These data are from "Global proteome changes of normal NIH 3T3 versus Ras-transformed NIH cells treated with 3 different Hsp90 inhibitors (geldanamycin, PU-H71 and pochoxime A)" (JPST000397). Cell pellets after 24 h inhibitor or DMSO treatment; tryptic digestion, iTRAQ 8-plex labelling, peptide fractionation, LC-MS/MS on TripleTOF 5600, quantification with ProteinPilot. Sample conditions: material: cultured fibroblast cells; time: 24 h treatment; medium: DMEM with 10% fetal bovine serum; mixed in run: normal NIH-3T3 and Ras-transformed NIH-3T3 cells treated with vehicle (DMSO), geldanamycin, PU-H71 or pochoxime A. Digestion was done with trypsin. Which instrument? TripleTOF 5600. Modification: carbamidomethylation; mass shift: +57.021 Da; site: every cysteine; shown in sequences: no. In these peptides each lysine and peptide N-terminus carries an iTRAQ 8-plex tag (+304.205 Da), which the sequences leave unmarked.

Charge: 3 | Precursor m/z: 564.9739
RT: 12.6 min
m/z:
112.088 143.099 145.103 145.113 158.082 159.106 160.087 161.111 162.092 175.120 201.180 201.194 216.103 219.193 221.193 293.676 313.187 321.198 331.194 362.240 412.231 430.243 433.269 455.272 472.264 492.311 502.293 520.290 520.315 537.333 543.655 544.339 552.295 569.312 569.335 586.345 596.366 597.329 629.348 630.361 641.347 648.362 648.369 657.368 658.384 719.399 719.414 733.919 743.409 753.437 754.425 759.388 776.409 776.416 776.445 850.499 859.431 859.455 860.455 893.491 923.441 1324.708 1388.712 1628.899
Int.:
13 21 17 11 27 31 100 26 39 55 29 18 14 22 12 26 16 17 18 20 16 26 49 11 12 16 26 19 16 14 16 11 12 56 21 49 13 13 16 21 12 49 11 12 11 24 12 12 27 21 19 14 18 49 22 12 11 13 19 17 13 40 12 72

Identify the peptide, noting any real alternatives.
GASQAGM[+15.9949]LAPGTRR
Match confidence: near certain
Other candidates: none

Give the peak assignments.
- 569.31: y5-NH3
- 175.12: y1
- 433.27: b2
- 586.35: y5
- 648.36: b4
- 776.42: b6
- 502.29: b3-H2O
- 293.68: y5++
- 719.40: b5
- 753.44: y7-NH3
- 630.36: b4-H2O
- 362.24: b1
- 492.31: a3
- 412.23: int(PGTR)
- 759.39: b6-NH3
- 112.09: immonium R-NH3
- 859.46: b7-CH4SO
- 923.44: b7
- 472.26: y4-NH3
- 657.37: y6

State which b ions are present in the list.
b1, b2, b4, b5, b6 and b7.

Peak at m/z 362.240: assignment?
m/z 362.240 is labelled b1, which refers to the first residue (G), charge 1+.

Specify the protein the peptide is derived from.
Calponin-3 (Cnn3, Q9DAW9), residues 213 to 226.

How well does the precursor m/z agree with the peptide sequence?
Expected m/z 564.9754; deviation -2.7 ppm.